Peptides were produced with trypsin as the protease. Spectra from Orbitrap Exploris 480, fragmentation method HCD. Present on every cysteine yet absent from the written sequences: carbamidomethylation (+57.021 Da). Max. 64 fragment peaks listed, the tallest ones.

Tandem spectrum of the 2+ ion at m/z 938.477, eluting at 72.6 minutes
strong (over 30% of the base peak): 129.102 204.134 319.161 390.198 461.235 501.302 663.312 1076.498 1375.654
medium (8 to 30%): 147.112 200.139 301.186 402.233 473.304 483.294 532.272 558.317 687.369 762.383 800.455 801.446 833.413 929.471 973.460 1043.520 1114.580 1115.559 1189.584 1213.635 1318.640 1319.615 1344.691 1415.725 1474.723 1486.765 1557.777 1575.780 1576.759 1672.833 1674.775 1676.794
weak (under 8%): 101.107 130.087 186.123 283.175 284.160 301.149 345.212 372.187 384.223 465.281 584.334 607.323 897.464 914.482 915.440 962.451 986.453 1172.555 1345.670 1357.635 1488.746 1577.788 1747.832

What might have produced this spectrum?
KATTVGEINEAVMAAAN(deam)GK (confidence 99%)

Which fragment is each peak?
a1+ (101.107), y1-H2O+ (129.102), y1-NH3+ (130.087), y1+ (147.112), y2-H2O+ (186.123), b2+ (200.139), y2+ (204.134), b3-H2O+ (283.175), b3-NH3+ (284.160), y3-H2O+ (301.149), b3+ (301.186), y3+ (319.161), y4-H2O+ (372.187), b4-H2O+ (384.223), y4+ (390.198), b4+ (402.233), y5+ (461.235), a5+ (473.304), b5-H2O+ (483.294), b5+ (501.302), y6+ (532.272), b6+ (558.317), b12++ (607.323), y7+ (663.312), b7+ (687.369), y8+ (762.383), b8+ (800.455), y9+ (833.413), b9-NH3+ (897.464), b9+ (914.482), prec-H2O++ (929.471), y10+ (962.451), b10+ (1043.520), y11+ (1076.498), b11+ (1114.580), y12-NH3+ (1172.555), y12+ (1189.584), b12+ (1213.635), y13+ (1318.640), b13+ (1344.691), y14-H2O+ (1357.635), y14+ (1375.654), b14+ (1415.725), y15+ (1474.723), b15+ (1486.765), b16+ (1557.777), y16+ (1575.780), b17+ (1672.833), y17+ (1676.794), y18+ (1747.832)

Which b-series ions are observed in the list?
b2, b3, b4, b5, b6, b7, b8, b9, b10, b11, b12, b13, b14, b15, b16 and b17.

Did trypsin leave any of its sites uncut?
1 missed: after K1.

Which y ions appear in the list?
y1, y2, y3, y4, y5, y6, y7, y8, y9, y10, y11, y12, y13, y14, y15, y16, y17 and y18.

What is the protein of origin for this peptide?
Glyceraldehyde-3-phosphate dehydrogenase (gap, Q1MC35, Rhizobium johnstonii), residues 252 to 270.